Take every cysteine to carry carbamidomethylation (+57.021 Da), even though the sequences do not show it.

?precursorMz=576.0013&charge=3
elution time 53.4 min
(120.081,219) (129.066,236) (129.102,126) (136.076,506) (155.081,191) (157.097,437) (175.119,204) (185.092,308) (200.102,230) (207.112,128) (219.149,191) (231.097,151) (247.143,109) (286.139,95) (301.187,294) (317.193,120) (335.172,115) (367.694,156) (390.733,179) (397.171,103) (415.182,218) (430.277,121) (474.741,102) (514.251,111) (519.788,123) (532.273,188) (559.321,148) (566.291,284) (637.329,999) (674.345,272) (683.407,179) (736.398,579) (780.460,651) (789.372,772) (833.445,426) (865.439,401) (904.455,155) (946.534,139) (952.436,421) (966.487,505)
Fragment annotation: 120.081 [b2-18^2] | 129.102 [y1-18] | 367.694 [b7^2] | 390.733 [y7^2] | 566.291 [b5] | 637.329 [b6] | 683.407 [y6] | 780.460 [y7] | 833.445 [b8] | 946.534 [b9]
Best hit: KQPDPAPVIPPPVDKK - 0.90
Modifications: none
Share of listed intensity explained: 31%
Further peaks fit a co-eluting peptide: AGAYDDELAAR (2+), giving 129.066 [b2] | 175.119 [y1] | 200.102 [b3] | 317.193 [y3] | 430.277 [y4] | 559.321 [y5] | 674.345 [y6] | 789.372 [y7] | 952.436 [y8]

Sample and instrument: The proteins had been digested by trypsin. Instrument used: Orbitrap Exploris 480. Fragmentation used: HCD.